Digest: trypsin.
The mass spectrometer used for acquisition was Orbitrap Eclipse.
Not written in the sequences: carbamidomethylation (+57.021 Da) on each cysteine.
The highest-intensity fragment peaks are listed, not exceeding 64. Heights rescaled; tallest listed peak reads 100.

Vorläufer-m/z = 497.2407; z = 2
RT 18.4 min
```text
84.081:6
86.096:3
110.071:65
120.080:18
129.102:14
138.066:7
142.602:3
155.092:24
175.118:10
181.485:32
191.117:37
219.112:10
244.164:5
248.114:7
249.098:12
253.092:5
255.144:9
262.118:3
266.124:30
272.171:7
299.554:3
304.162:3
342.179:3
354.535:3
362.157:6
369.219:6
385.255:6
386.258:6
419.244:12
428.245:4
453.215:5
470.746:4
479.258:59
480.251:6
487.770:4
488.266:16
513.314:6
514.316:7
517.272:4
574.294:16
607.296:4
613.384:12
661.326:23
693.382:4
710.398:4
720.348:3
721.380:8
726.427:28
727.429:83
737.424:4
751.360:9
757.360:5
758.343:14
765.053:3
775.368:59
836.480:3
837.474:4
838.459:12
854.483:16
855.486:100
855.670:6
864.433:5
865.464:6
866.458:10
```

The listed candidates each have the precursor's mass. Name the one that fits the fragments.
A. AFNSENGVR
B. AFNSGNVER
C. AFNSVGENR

(B)

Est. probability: 0.99
Peaks accounted for: 120.08 (imm F); 175.12 (y1); 191.12 (a2); 219.11 (b2); 304.16 (y2); 517.27 (y4); 574.29 (y5); 661.33 (y6); 757.36 (y7-18); 758.34 (y7-17); 775.37 (y7)